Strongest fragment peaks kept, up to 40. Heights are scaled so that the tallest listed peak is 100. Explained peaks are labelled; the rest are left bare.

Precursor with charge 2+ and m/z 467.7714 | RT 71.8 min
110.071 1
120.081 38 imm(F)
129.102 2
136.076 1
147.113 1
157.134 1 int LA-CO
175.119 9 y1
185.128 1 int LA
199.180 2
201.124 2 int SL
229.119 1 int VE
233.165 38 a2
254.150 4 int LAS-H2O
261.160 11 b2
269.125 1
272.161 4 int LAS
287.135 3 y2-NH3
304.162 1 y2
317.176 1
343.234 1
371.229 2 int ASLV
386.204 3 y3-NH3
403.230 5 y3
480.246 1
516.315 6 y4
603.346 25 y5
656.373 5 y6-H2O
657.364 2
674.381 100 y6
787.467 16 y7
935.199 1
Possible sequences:
1. FLASLVER, secure
Monoisotopic mass: 933.5284 Da; Error: -0.1 ppm; Neutral mass: 933.528 Da; Stretches of unproven order: none

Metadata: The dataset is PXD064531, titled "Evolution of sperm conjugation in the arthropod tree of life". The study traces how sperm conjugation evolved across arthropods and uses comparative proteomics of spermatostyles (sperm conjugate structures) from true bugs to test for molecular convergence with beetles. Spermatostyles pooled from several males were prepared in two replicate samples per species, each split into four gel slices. Conditions of this sample: organism: Cuerna striata; material: spermatostyles (pooled from several males); extract: SDS-PAGE gel slice, in-gel tryptic digest; fraction: gel slice 3. Proteins were subjected to digestion with trypsin. Measurements were performed with Orbitrap Fusion Lumos as the instrument.